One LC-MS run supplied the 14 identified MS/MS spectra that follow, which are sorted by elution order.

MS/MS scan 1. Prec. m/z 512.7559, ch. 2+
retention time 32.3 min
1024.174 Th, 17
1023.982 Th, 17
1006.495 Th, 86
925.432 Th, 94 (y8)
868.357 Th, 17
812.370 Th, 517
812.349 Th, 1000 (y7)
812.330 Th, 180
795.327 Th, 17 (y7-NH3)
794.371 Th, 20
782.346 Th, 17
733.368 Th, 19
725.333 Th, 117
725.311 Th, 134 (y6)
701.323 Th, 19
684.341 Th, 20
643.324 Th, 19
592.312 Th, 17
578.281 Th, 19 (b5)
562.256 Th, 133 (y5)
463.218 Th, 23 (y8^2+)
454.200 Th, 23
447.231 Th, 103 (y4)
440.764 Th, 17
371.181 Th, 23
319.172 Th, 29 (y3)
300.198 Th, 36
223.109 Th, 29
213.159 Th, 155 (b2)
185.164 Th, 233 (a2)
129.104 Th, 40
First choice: VISYDQGSR
Confidence: near certain
Mass error: -1.2 ppm
Bond coverage: 6 of 8
Protein match: Rho GTP binding protein RhoG (D915_007859, A0A4E0R1X0)

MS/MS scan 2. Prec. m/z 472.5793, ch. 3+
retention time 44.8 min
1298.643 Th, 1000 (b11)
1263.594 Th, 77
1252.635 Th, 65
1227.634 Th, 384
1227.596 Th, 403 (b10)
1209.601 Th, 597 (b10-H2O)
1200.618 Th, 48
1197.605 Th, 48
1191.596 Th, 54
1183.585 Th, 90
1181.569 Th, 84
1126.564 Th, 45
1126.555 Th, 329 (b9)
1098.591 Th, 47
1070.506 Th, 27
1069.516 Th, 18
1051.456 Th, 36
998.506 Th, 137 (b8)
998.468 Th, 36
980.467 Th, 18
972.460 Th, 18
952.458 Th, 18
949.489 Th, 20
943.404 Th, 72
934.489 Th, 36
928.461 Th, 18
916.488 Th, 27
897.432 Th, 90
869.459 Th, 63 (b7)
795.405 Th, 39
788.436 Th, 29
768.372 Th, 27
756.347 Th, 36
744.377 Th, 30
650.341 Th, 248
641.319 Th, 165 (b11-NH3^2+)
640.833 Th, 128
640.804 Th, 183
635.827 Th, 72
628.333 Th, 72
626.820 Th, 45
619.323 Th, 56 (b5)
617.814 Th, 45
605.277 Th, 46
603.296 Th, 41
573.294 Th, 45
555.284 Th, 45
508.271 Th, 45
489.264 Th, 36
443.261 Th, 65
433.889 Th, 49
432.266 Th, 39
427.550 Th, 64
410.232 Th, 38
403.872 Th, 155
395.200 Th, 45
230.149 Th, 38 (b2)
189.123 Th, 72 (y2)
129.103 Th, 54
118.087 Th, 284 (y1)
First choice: TKEM[Oxidation]LHLEQTAV
Confidence: near certain
Mass error: +2.4 ppm
Bond coverage: 7 of 11
Protein match: Retinol dehydrogenase 12 (D915_007734, A0A4E0RYM6)

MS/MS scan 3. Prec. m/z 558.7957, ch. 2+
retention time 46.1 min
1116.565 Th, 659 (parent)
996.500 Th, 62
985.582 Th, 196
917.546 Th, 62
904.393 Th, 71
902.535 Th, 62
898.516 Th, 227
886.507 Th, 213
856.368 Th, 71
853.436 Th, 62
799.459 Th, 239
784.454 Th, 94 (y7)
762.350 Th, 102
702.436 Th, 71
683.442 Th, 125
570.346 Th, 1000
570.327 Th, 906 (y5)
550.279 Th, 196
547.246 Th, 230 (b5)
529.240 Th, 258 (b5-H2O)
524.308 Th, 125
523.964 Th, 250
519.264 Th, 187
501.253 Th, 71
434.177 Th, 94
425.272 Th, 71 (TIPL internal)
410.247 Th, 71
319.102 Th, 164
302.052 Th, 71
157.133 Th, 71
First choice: MSNTIPLQGR
Confidence: very likely
Mass error: +1.0 ppm
Bond coverage: 2 of 9
Protein match: N-myc downstream regulated (D915_003413, A0A4E0RBG0)

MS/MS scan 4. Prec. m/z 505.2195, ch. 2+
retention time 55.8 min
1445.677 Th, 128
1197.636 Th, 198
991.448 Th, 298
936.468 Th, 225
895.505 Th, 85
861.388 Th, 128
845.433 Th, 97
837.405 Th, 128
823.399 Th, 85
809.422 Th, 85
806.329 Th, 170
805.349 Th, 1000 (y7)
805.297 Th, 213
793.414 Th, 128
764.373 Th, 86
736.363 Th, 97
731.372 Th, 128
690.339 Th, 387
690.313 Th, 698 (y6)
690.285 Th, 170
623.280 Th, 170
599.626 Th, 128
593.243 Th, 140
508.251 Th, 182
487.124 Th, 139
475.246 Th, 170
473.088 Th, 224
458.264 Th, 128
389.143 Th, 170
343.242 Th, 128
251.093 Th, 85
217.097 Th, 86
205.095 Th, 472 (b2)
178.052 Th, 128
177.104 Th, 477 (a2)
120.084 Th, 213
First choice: GFDPEDMAK
Confidence: very likely
Mass error: +2.2 ppm
Bond coverage: 2 of 8
Protein match: ADP-ribosylhydrolase ARH3 (D915_010013, A0A4E0QWF0)

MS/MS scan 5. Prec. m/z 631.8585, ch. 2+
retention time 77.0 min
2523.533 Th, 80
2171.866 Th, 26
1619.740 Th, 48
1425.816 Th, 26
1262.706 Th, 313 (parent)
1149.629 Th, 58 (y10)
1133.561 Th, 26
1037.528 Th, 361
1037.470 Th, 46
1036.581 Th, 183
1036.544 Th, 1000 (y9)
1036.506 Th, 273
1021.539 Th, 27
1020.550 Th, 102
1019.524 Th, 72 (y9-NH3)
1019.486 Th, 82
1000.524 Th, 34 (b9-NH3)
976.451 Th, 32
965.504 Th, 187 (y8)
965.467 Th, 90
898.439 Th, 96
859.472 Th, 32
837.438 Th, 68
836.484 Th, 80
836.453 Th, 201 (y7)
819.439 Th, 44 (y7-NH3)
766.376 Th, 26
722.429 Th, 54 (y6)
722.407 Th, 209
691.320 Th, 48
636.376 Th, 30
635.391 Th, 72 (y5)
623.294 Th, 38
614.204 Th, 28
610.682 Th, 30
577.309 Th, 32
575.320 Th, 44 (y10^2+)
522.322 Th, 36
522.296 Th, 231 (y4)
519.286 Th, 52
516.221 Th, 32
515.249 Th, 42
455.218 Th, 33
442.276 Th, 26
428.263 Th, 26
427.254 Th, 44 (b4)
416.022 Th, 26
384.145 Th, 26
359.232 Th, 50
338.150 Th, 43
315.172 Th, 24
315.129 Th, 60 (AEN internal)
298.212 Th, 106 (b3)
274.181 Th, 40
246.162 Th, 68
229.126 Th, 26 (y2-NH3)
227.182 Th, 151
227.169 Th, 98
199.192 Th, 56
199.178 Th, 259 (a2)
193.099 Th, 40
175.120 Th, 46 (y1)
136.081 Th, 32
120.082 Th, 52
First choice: LIAENSLYLAR
Confidence: near certain
Mass error: -0.5 ppm
Bond coverage: 8 of 10
Protein match: Regulator of microtubule dynamics protein 1 (D915_003765, A0A4E0RUK6)

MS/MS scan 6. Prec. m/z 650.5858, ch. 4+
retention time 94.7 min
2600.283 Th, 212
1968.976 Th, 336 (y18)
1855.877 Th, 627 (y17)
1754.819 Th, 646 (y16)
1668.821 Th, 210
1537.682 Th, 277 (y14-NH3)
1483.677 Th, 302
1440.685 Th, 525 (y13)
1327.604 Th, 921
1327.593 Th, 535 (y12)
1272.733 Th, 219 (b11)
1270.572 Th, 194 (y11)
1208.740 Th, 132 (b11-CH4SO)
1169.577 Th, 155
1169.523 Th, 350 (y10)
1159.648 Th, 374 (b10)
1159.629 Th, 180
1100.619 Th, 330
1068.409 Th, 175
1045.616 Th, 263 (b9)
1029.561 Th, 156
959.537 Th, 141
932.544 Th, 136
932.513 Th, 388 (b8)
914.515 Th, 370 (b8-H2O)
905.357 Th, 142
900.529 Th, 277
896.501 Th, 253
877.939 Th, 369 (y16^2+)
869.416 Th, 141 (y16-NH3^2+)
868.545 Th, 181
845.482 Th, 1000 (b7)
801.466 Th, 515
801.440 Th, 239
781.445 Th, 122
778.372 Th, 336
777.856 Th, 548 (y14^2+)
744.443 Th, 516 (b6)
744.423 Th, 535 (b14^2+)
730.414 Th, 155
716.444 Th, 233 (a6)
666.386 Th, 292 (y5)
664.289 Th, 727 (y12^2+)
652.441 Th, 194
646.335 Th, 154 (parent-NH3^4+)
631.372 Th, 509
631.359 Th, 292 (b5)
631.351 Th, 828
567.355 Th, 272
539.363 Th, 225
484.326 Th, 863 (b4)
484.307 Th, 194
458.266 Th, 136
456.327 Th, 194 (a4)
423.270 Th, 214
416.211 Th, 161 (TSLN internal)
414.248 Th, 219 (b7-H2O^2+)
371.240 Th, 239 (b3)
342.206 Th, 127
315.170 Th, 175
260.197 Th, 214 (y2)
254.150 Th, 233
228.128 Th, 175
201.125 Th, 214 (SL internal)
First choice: RITIM[Oxidation]ITSLNLGTGGNC[Carbamidomethyl]DKDYIK
Confidence: near certain
Mass error: -0.2 ppm
Bond coverage: 14 of 22
Protein match: CUB domain-containing protein (D915_006521, A0A4E0R6V9)

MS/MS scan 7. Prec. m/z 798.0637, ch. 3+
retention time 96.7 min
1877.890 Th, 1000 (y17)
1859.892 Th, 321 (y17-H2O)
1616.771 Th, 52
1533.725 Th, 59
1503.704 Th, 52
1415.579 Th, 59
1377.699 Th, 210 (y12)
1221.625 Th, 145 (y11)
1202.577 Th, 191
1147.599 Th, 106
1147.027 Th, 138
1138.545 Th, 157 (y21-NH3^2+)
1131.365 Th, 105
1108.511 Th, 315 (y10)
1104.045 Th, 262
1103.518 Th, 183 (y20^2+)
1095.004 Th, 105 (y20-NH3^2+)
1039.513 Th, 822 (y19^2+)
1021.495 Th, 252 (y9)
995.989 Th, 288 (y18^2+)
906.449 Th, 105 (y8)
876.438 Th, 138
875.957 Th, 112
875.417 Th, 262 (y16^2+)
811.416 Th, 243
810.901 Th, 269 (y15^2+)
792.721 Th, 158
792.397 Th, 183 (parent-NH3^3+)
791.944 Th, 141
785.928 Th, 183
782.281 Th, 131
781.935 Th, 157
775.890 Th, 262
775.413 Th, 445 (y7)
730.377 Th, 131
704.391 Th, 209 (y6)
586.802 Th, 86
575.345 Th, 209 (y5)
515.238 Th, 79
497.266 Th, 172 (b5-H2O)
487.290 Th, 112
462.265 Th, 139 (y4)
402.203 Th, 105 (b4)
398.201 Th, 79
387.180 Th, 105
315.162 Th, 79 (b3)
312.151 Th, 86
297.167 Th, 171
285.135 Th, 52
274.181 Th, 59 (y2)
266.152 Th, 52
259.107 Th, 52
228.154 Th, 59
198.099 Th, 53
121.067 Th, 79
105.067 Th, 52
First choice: VSQSLQEAGDRISDMAEISTVR
Confidence: near certain
Mass error: -0.3 ppm
Bond coverage: 16 of 21

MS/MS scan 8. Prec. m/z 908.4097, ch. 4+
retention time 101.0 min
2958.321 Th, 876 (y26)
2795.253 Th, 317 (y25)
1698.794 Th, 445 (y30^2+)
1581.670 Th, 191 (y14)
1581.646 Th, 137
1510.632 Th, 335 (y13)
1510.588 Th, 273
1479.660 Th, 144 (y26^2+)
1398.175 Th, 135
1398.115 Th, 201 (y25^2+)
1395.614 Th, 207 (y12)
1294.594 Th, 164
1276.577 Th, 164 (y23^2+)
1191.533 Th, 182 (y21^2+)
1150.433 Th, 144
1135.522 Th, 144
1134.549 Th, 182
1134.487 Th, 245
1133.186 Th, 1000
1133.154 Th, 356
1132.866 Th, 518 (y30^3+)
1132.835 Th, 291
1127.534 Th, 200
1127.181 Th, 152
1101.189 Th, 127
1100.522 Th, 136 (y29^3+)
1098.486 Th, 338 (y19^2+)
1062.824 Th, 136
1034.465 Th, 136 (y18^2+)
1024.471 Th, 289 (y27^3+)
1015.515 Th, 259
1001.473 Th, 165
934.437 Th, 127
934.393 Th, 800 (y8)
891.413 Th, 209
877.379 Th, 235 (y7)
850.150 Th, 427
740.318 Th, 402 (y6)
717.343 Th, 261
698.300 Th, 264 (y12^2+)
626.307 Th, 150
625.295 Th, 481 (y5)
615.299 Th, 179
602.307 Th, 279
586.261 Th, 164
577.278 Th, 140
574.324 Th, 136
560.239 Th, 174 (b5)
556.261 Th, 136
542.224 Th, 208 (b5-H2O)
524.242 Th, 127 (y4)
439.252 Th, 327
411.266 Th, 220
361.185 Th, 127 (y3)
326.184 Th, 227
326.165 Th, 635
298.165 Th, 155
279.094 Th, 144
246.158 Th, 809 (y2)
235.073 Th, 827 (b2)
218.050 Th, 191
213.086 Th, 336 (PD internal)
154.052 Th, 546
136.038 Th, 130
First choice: SM[Oxidation]PDLIYDQGIADKAQTWADTC[Carbamidomethyl]TVGHDTYDAR
Confidence: near certain
Mass error: +1.6 ppm
Bond coverage: 19 of 31
Protein match: Glioma pathogenesis protein 1 (D915_007121, A0A4E0RYW8)

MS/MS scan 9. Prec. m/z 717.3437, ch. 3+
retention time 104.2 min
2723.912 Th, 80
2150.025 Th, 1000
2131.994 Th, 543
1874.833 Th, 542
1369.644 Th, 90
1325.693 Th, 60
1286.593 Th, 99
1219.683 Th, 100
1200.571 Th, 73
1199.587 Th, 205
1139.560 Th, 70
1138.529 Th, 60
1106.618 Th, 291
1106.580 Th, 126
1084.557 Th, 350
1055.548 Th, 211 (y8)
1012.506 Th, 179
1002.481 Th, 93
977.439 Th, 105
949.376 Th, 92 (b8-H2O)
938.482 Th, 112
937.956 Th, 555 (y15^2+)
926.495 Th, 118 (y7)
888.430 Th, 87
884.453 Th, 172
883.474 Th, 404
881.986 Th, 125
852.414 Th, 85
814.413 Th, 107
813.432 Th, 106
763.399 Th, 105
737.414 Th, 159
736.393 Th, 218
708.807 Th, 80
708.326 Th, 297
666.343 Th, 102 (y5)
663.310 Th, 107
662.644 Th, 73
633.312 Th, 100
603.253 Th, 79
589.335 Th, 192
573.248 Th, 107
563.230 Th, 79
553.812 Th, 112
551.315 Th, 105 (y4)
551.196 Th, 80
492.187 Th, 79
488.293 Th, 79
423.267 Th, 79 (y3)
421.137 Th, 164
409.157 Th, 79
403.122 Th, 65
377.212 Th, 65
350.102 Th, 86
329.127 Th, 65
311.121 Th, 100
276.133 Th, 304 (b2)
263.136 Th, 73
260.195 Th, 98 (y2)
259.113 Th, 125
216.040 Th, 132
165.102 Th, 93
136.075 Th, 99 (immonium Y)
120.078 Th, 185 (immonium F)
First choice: FQTNEMSEKEIFDQYLK
Confidence: very likely
Mass error: +2.6 ppm
Bond coverage: 7 of 16
Protein match: Calcyphosin isoform a (D915_002453, A0A4E0RHS7)

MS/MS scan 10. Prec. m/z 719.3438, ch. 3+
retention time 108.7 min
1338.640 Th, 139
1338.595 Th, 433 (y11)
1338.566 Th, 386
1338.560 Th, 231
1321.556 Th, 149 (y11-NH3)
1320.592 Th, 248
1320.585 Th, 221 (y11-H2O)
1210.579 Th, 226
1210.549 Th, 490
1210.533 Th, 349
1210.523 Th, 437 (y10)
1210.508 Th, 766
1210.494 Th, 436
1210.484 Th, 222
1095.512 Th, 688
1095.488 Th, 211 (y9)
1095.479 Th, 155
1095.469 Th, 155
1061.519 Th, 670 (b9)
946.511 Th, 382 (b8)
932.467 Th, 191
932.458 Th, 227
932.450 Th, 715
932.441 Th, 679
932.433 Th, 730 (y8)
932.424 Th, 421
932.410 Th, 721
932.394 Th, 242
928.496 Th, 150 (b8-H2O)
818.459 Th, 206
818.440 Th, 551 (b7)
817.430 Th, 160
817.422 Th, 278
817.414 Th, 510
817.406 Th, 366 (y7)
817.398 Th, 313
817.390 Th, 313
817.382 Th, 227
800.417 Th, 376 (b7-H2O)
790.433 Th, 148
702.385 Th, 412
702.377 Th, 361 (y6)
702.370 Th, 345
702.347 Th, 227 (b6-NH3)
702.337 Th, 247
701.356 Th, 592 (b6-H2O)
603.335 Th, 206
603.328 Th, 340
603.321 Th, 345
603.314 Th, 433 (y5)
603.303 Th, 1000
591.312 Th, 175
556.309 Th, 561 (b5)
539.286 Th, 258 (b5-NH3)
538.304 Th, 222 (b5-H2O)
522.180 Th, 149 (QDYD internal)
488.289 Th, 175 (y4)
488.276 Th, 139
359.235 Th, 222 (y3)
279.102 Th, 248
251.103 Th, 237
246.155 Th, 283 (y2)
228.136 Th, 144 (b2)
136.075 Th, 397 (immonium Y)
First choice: QVLSQYVQDYDDVDEIAR
Confidence: near certain
Mass error: +1.2 ppm
Bond coverage: 12 of 17
Protein match: Tetraspanin (D915_002394, A0A4E0RCS1)

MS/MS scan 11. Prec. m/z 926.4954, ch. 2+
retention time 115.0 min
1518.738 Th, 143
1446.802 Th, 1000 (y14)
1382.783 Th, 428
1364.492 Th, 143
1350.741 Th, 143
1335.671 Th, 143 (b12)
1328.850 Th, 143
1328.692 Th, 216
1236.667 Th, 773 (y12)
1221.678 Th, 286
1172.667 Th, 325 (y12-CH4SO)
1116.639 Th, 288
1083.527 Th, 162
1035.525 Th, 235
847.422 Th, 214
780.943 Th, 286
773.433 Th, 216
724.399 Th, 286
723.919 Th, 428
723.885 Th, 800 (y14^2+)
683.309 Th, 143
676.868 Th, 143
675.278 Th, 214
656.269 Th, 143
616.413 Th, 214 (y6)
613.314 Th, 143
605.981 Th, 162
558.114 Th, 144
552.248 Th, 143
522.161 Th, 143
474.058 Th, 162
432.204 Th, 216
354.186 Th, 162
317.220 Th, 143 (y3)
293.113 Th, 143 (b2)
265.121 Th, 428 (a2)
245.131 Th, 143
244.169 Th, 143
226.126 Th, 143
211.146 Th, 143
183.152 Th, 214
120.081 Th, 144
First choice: EYLPITGM[Oxidation]DSLVLSGIK
Confidence: very likely
Mass error: +3.4 ppm
Bond coverage: 6 of 16
Protein match: Aspartate aminotransferase (D915_008000, A0A4E0RKR3)

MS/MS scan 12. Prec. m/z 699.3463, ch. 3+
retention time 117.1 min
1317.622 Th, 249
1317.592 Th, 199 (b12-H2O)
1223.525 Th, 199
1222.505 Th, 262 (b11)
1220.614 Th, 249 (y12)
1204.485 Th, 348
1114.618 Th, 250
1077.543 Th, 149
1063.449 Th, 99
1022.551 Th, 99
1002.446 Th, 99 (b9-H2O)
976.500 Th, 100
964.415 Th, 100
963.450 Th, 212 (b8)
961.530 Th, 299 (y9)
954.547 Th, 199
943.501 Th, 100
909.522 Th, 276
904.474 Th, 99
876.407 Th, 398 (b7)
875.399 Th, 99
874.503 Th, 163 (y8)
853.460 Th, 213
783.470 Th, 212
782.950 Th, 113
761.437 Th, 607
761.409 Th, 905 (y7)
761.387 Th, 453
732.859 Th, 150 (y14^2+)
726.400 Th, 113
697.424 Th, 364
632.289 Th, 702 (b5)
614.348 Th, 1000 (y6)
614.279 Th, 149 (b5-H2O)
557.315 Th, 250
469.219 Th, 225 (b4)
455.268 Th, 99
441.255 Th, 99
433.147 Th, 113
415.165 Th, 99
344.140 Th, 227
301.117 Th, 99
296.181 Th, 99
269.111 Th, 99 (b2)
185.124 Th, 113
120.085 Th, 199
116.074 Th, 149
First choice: HMSLYPFSGDSLFGPALEK
Confidence: near certain
Mass error: +4.1 ppm
Bond coverage: 9 of 18
Protein match: Niemann-Pick C1 protein (D915_000724, A0A4E0RLU6)

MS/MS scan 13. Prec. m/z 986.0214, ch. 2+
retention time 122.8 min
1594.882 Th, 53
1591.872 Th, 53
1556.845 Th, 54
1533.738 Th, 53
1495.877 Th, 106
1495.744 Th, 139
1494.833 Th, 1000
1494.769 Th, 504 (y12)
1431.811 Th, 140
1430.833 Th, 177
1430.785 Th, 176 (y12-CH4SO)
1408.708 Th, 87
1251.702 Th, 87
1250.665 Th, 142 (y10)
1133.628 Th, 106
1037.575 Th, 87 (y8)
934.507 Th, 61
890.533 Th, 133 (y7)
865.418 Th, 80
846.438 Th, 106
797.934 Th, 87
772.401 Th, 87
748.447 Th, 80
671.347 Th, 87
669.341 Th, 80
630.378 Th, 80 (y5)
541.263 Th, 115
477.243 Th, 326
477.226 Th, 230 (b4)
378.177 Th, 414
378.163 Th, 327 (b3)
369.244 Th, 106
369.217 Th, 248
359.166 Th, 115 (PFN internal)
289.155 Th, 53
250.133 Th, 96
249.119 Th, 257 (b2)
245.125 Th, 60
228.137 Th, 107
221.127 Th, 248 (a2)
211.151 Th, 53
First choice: TFEVPFNVM[Oxidation]FIEIQLK
Confidence: very likely
Mass error: +3.0 ppm
Bond coverage: 7 of 15

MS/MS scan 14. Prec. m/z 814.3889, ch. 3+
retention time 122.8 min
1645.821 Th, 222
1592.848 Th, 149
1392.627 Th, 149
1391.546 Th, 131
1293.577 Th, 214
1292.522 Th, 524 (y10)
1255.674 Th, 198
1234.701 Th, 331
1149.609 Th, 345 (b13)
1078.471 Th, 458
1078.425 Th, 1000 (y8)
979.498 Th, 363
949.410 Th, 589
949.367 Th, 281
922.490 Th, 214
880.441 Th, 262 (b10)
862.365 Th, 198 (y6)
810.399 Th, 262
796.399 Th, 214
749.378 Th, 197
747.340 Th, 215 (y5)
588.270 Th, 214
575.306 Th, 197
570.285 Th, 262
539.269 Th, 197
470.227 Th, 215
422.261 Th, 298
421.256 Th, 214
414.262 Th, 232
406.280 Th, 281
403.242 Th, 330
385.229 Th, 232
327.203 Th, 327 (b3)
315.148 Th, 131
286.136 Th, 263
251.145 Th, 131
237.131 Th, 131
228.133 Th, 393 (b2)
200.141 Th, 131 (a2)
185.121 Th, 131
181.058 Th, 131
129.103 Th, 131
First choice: NLVGAEGPAAVAVDVESDFMMYR
Confidence: very likely
Mass error: +1.9 ppm
Bond coverage: 7 of 22

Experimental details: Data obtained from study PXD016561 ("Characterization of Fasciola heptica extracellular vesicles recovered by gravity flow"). The sample was sourced from Fasciola hepatica. The study characterises the protein cargo of extracellular vesicles released in vitro by adult Fasciola hepatica and isolated by a gravity flow dialysis method, comparing it with vesicles from differential centrifugation, and tests their immunomodulatory effects on murine dendritic cells. The deposited data are a shotgun proteomics identification of the gravity-flow vesicles. Sample conditions: material: extracellular vesicles from excretory-secretory products; time: adult stage, 5 h culture; extract: gravity flow dialysis isolation. Proteins were proteolysed with trypsin.